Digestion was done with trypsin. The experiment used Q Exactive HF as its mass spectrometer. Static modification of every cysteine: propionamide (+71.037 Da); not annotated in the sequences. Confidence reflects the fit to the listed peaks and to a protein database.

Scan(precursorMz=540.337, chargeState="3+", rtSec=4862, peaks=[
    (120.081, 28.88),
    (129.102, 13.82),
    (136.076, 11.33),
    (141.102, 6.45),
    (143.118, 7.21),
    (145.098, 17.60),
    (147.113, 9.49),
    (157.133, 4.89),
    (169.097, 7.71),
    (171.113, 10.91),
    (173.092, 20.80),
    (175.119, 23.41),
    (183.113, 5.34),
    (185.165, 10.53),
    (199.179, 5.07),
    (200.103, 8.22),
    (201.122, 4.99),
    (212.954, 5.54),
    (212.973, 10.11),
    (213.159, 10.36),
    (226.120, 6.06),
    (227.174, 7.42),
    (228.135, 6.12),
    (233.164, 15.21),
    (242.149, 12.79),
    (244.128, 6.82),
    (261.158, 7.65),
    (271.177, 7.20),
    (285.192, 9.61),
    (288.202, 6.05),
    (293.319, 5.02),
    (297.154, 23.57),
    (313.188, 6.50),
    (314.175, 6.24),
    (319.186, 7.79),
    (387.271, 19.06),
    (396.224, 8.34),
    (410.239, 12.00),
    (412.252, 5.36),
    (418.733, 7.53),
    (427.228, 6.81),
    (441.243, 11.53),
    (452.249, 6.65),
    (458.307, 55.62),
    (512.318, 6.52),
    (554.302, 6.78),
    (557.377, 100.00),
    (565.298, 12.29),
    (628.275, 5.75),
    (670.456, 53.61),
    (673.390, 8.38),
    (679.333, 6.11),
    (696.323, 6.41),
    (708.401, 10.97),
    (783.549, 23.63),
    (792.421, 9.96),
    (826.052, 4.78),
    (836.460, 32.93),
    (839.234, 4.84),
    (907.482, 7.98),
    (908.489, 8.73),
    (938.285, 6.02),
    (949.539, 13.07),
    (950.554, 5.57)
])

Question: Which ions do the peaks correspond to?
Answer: 175.119 = y1, 288.202 = y2, 387.271 = y3, 458.307 = y4, 557.377 = y5, 670.456 = y6, 783.549 = y7, 171.113 = b2, 242.149 = b3, 313.188 = b4, 441.243 = b5, 708.401 = b8, 836.460 = b9, 949.539 = b10, 271.177 = y2-NH3, 143.118 = a2, 285.192 = a4, 141.102 = internal PA-CO, 169.097 = internal PA, 185.165 = internal LV-CO, 199.179 = internal LL-CO, 200.103 = internal AQ, 213.159 = internal LV, 227.174 = internal LL, 228.135 = internal QV, 297.154 = internal PAQ, 396.224 = internal AQVP, 410.239 = internal PAQL

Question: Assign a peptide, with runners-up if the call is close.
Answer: LGAAQVPAQLLVAVLR [99%]

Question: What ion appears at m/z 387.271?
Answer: For m/z 387.271, the assignment is y3: the last 3 residues (VLR), charge 1+.

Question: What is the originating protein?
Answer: Monocyte differentiation antigen CD14 (CD14, Q95122), residues 95 to 110 (not unique: other genes encoding it, 1).

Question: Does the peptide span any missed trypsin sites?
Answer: None present.

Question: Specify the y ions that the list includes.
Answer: y1, y2, y3, y4, y5, y6 and y7.